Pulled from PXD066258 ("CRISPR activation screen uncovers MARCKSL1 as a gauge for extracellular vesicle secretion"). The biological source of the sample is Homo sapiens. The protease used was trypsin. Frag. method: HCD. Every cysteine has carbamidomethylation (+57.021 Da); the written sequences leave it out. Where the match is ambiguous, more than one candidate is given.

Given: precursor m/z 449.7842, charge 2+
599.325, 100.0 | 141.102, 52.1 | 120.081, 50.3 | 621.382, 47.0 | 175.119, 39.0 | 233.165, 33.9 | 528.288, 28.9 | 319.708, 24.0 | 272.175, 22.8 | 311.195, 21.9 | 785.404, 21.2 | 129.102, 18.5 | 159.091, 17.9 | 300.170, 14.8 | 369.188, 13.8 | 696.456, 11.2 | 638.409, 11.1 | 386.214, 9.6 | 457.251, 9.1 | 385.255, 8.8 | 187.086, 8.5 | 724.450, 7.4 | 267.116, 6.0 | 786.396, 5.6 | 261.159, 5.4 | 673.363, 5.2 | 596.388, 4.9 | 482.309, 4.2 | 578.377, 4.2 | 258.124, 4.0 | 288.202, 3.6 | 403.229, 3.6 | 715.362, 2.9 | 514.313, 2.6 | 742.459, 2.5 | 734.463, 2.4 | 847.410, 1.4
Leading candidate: FLPRPIR [98%]
Elemental formula: C43H71N13O8; Calculated mass: 897.5549 Da; Bonds covered: 4 of 6; Organism: Homo sapiens; Observed mass: 897.554 Da; Order not fixed by the main ion series: F1-L2, P3-R4
Fragment annotation:
mz,ion
120.081,F immonium
175.119,y1
233.165,a2
261.159,b2
288.202,y2
311.195,y5-NH3++
319.708,y5++
385.255,y3
514.313,b4
621.382,y5-NH3
638.409,y5
696.456,a6
724.450,b6
734.463,y6-NH3